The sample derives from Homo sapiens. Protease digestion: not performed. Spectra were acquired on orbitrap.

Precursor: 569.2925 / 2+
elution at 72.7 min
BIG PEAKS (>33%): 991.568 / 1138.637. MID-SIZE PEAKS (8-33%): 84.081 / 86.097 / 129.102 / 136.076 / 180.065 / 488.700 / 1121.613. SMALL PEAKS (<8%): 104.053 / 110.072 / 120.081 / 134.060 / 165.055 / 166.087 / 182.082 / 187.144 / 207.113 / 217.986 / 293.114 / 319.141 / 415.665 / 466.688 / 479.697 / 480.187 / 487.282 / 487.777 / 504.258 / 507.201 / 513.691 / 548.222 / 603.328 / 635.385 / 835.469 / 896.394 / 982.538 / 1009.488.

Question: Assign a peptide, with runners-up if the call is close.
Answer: KLFLEGMHY
Confidence in the match: almost certain, 99%
Runners-up: none

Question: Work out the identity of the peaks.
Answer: K-17 immonium = 84.081; L/I immonium = 86.097; M immonium = 104.053; H immonium = 110.072; F immonium = 120.081; Y immonium = 136.076; y1 = 182.082; y2 = 319.141; y4 = 507.201; y7 = 896.394; y8 = 1009.488

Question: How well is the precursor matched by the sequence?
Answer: Computed m/z 569.2917, giving +1.4 ppm error.

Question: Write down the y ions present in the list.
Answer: y1, y2, y4, y7 and y8.

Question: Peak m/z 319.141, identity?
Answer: It is y2 at m/z 319.141: the last 2 residues (HY), charge 1+.

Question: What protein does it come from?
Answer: Rab5 GDP/GTP exchange factor (RABGEF1, Q9UJ41), residues 161 to 169.